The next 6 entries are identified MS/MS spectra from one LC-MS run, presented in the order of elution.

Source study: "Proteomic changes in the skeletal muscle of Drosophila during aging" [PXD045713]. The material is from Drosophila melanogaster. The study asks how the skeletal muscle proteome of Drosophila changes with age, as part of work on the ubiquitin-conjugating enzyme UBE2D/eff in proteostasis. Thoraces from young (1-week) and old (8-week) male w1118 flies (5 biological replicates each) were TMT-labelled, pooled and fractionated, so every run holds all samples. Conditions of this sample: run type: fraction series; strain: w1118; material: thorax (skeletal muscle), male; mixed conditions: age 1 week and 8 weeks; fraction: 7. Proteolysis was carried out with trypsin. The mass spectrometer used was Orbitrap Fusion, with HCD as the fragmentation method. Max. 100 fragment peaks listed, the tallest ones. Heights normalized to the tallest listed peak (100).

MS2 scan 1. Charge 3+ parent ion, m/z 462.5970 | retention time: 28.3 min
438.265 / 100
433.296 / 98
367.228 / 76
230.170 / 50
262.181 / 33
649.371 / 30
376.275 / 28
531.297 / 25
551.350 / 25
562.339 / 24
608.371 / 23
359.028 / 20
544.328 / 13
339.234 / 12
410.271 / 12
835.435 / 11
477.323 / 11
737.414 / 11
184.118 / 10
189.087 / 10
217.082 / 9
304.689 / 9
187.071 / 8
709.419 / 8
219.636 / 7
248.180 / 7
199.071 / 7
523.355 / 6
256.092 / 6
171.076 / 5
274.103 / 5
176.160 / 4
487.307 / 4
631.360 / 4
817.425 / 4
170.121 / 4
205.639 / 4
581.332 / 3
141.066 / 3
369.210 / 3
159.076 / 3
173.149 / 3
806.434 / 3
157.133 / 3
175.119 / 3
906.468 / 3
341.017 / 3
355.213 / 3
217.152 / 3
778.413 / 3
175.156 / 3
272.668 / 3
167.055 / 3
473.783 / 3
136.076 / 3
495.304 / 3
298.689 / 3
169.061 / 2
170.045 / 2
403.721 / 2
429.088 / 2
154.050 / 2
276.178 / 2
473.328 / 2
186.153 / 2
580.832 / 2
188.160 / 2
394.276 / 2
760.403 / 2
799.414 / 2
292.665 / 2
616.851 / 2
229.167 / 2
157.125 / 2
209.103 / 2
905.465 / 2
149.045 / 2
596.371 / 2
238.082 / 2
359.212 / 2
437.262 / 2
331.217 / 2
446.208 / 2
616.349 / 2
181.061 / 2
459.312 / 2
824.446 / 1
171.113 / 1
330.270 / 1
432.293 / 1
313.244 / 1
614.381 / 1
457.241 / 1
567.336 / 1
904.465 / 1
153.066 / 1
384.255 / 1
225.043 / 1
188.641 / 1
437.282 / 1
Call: [TMT6plex]-HAIGESEGK[TMT6plex]
Probability correct: 0.99
Mods: a TMT 6/10/11-plex tag on the N-terminus and a TMT 6/10/11-plex tag on K9
Monoisotopic mass: 1384.7716 Da
Mass error: -1.8 ppm
Protein: Mitochondrial proton/calcium exchanger protein (Letm1, P91927)
Neutral mass: 1384.769 Da
Residues the ladder does not order: none
Marked peaks:
376.275 → y1
188.641 → y1^2
433.296 → y2
217.152 → y2^2
562.339 → y3
649.371 → y4
778.413 → y5
835.435 → y6
367.228 → b1
184.118 → b1^2
438.265 → b2
219.636 → b2^2
551.350 → b3
276.178 → b3^2
608.371 → b4
304.689 → b4^2
737.414 → b5
369.210 → b5^2
824.446 → b6
544.328 → y3-H2O
272.668 → y3-H2O^2
631.360 → y4-H2O
760.403 → y5-H2O
817.425 → y6-H2O
806.434 → b6-H2O
403.721 → b6-H2O^2
339.234 → a1
410.271 → a2
523.355 → a3
709.419 → a5
159.076 → internal GE-CO
169.061 → internal GE-H2O
171.113 → internal IG
187.071 → internal GE
189.087 → internal ES-CO
199.071 → internal ES-H2O
217.082 → internal ES
256.092 → internal GES-H2O
274.103 → internal GES
230.170 → tag ion

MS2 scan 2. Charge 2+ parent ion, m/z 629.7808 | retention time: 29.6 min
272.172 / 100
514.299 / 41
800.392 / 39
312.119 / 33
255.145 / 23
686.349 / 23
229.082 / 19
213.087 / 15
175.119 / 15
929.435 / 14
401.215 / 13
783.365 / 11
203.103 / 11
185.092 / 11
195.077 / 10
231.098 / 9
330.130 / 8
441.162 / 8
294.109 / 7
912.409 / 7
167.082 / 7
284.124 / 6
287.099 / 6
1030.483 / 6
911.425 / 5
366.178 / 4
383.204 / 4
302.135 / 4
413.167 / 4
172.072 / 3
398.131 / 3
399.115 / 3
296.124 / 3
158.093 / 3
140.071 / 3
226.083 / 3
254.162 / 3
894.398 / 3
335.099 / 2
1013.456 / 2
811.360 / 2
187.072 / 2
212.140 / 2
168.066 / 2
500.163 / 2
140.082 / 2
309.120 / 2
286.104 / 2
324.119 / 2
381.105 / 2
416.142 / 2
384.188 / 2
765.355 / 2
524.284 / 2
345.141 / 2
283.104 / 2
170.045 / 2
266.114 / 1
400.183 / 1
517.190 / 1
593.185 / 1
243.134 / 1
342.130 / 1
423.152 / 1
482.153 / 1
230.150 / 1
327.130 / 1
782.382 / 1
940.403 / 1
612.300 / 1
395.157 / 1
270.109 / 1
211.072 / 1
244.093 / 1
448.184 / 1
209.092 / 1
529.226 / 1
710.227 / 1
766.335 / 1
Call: [Acetyl]-GETENGDIEPR
Probability correct: 0.99
Mods: acetylation on the N-terminus
Monoisotopic mass: 1257.5473 Da
Mass error: -0.2 ppm
Protein: Stretchin-Mlck, isoform R (Strn-Mlck, A1ZA73)
Neutral mass: 1257.547 Da
Residues the ladder does not order: G1-E2, G6-D7
Marked peaks:
175.119 → y1
272.172 → y2
401.215 → y3
514.299 → y4
686.349 → y6
800.392 → y7
929.435 → y8
1030.483 → y9
229.082 → b2
330.130 → b3
158.093 → y1-NH3
254.162 → y2-H2O
255.145 → y2-NH3
383.204 → y3-H2O
384.188 → y3-NH3
612.300 → y5-NH3
782.382 → y7-H2O
783.365 → y7-NH3
911.425 → y8-H2O
912.409 → y8-NH3
1013.456 → y9-NH3
211.072 → b2-H2O
312.119 → b3-H2O
441.162 → b4-H2O
302.135 → a3
172.072 → internal NG
203.103 → internal ET-CO
213.087 → internal ET-H2O
226.083 → internal EN-H2O
231.098 → internal ET
243.134 → internal IE
244.093 → internal EN
287.099 → internal NGD
327.130 → internal TEN-H2O
345.141 → internal TEN
400.183 → internal NGDI
416.142 → internal ENGD

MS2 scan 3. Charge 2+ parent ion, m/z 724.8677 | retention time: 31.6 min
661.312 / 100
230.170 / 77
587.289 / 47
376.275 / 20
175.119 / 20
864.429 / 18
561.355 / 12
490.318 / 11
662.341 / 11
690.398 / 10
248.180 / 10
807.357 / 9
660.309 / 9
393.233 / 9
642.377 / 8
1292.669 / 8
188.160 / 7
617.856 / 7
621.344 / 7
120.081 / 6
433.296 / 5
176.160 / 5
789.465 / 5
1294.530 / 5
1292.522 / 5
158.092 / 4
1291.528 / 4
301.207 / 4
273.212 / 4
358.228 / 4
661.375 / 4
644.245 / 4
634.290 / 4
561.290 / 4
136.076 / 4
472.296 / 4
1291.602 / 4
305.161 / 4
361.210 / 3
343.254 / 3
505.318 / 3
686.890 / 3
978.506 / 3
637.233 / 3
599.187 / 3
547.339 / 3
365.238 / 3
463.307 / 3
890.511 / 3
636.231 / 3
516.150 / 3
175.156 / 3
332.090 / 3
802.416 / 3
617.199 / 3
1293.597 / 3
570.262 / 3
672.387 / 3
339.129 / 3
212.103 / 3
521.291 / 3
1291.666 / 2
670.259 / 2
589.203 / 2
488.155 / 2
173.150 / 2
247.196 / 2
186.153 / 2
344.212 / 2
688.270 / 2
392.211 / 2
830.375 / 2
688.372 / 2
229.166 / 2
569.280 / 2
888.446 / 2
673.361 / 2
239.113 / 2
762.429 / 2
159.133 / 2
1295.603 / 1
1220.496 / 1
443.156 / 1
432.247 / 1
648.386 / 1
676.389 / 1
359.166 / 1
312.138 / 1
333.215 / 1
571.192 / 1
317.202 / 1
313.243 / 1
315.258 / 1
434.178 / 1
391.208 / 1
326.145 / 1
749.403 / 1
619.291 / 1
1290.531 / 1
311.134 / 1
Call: [TMT6plex]-MAEMDHEK[TMT6plex]
Probability correct: 0.90
Mods: a TMT 6/10/11-plex tag on the N-terminus and a TMT 6/10/11-plex tag on K8
Monoisotopic mass: 1447.7205 Da
Mass error: +0.2 ppm
Protein: Hsp90 co-chaperone Cdc37 (Cdc37, Q24276)
Neutral mass: 1447.721 Da
Residues the ladder does not order: M4-D5
Marked peaks:
376.275 → y1
505.318 → y2
642.377 → y3
888.446 → y5
361.210 → b1
432.247 → b2
561.290 → b3
807.357 → b5
333.215 → a1
230.170 → tag ion

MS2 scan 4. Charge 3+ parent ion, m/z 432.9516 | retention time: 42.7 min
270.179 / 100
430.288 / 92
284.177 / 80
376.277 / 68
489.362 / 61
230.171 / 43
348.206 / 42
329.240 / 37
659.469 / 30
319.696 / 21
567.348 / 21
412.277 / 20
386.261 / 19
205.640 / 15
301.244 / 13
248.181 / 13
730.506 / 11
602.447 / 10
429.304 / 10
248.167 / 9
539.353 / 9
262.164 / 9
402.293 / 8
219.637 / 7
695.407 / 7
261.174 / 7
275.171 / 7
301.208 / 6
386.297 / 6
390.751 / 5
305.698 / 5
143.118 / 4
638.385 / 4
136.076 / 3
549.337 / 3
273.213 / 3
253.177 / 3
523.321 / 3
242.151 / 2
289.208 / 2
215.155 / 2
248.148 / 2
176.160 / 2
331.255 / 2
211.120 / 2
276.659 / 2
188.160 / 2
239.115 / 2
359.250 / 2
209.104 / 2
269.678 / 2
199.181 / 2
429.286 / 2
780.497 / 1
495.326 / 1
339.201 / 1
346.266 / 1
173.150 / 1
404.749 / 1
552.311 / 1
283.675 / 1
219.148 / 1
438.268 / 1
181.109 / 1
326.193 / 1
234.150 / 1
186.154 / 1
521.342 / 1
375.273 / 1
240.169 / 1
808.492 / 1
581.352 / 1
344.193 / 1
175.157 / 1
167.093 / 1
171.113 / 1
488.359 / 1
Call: [TMT6plex]-VTHAGLLK[TMT6plex]
Probability correct: 0.99
Mods: a TMT 6/10/11-plex tag on the N-terminus and a TMT 6/10/11-plex tag on K8
Monoisotopic mass: 1295.8331 Da
Mass error: -0.1 ppm
Neutral mass: 1295.833 Da
Residues the ladder does not order: none
Marked peaks:
376.277 → y1
489.362 → y2
602.447 → y3
659.469 → y4
730.506 → y5
329.240 → b1
430.288 → b2
567.348 → b3
284.177 → b3^2
638.385 → b4
319.696 → b4^2
695.407 → b5
348.206 → b5^2
808.492 → b6
404.749 → b6^2
359.250 → y1-NH3
412.277 → b2-H2O
549.337 → b3-H2O
275.171 → b3-H2O^2
339.201 → b5-H2O^2
301.244 → a1
402.293 → a2
539.353 → a3
780.497 → a6
143.118 → internal GL-CO
171.113 → internal GL
181.109 → internal HA-CO
209.104 → internal HA
211.120 → internal TH-CO
239.115 → internal TH
242.151 → internal AGL
230.171 → tag ion

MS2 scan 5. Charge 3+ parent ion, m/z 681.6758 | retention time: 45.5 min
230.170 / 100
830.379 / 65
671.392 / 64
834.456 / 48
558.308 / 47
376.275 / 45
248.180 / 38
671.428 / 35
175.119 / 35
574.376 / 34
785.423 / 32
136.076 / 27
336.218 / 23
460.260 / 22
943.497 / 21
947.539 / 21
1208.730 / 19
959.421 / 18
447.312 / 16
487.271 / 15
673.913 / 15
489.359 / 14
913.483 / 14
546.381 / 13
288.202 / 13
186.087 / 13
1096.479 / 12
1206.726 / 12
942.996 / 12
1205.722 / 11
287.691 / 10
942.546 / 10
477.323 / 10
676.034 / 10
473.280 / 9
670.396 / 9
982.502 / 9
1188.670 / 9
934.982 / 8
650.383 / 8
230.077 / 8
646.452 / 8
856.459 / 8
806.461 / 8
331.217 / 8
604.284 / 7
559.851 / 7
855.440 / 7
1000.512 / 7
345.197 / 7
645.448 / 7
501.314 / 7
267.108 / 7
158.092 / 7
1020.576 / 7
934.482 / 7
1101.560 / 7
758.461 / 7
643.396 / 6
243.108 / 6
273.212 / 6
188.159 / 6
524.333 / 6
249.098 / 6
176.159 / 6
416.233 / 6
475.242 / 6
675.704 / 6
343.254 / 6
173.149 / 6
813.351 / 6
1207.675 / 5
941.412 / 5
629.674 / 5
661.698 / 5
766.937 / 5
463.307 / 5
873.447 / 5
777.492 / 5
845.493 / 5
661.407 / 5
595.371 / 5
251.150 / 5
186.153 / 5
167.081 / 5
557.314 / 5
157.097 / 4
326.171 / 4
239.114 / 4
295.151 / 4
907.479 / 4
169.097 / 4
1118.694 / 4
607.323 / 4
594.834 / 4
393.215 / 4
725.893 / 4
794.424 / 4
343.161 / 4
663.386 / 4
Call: [TMT6plex]-DAAALYLHEPEEYHR
Probability correct: 0.99
Mods: a TMT 6/10/11-plex tag on the N-terminus
Monoisotopic mass: 2042.0060 Da
Mass error: -0.2 ppm
Protein: Ubiquitin-conjugating enzyme E2 H (UbcE2H, Q7JW03)
Neutral mass: 2042.006 Da
Residues the ladder does not order: P10-E11, Y13-H14
Marked peaks:
175.119 → y1
475.242 → y3
604.284 → y4
830.379 → y6
959.421 → y7
1096.479 → y8
345.197 → b1
416.233 → b2
487.271 → b3
558.308 → b4
671.392 → b5
834.456 → b6
947.539 → b7
607.323 → b9^2
158.092 → y1-NH3
295.151 → y2-NH3
813.351 → y6-NH3
941.412 → y7-H2O
643.396 → a5
806.461 → a6
136.076 → imm Y
230.170 → tag ion

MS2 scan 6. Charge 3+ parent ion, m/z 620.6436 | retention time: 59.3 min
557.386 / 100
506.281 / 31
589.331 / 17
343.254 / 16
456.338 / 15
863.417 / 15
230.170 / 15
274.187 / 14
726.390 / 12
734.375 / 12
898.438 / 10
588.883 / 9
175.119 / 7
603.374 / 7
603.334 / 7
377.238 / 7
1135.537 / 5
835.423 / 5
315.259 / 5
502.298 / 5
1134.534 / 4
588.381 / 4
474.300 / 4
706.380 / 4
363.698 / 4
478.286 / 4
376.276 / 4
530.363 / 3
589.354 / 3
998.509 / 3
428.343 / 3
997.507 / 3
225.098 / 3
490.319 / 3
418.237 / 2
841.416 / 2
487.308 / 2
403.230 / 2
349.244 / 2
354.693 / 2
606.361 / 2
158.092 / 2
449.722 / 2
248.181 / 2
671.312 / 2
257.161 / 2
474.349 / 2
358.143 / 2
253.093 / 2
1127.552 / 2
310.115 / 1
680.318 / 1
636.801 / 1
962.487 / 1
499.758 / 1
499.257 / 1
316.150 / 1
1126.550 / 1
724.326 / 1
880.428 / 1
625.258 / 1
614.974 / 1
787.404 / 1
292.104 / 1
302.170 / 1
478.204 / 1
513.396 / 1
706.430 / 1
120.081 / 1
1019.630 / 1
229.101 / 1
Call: [TMT6plex]-FEPMEVGDHSVEVR
Probability correct: 0.99
Mods: a TMT 6/10/11-plex tag on the N-terminus
Monoisotopic mass: 1858.9086 Da
Mass error: +0.2 ppm
Protein: Jitterbug, isoform N (jbug, A0A0B4KFF9)
Neutral mass: 1858.909 Da
Residues the ladder does not order: none
Marked peaks:
175.119 → y1
274.187 → y2
403.230 → y3
502.298 → y4
589.331 → y5
726.390 → y6
363.698 → y6^2
841.416 → y7
898.438 → y8
449.722 → y8^2
997.507 → y9
499.257 → y9^2
1126.550 → y10
377.238 → b1
506.281 → b2
603.334 → b3
734.375 → b4
863.417 → b5
962.487 → b6
1134.534 → b8
158.092 → y1-NH3
257.161 → y2-NH3
354.693 → y6-H2O^2
880.428 → y8-H2O
349.244 → a1
478.286 → a2
706.380 → a4
835.423 → a5
614.974 → prec-NH3^3
225.098 → internal HS
229.101 → internal PM
253.093 → internal DH
310.115 → internal GDH
316.150 → internal SVE
358.143 → internal EPM
120.081 → imm F
230.170 → tag ion
499.758 → y9^2+i
998.509 → y9+i
1127.552 → y10+i
1135.537 → b8+i